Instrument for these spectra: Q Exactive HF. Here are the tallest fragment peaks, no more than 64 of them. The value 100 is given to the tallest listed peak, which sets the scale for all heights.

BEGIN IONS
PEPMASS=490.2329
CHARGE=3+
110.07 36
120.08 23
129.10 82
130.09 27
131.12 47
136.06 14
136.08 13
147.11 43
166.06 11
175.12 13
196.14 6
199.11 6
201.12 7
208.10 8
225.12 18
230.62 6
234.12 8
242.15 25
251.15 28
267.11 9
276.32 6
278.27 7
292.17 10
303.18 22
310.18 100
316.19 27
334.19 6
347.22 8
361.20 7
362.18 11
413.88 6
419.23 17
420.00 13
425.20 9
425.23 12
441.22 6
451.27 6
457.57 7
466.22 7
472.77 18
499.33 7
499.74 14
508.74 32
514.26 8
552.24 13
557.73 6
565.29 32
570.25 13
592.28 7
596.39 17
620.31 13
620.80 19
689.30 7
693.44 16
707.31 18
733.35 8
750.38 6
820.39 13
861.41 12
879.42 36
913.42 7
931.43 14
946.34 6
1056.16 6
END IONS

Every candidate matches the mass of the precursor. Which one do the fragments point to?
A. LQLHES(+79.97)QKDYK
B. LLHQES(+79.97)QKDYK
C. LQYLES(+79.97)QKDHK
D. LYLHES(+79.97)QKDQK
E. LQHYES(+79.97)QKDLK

Candidate A: LQLHES(+79.97)QKDYK. Matched fragment ions of the b and y series: 5 for A, 3 for B, 2 for C, 1 for D and 3 for E.

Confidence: 0.99
Marked peaks:
147.11 → y(1)
310.18 → y(2)
425.20 → y(3)
557.73 → y(8) 2+
242.15 → b(2)
129.10 → y(1)-H2O
130.09 → y(1)-NH3
292.17 → y(2)-H2O
750.38 → y(6)-H3PO4
879.42 → y(7)-H3PO4
508.74 → y(8)-H3PO4 2+
565.29 → y(9)-H3PO4 2+
225.12 → b(2)-NH3
457.57 → parent-H3PO4 3+
110.07 → imm(H)
136.08 → imm(Y)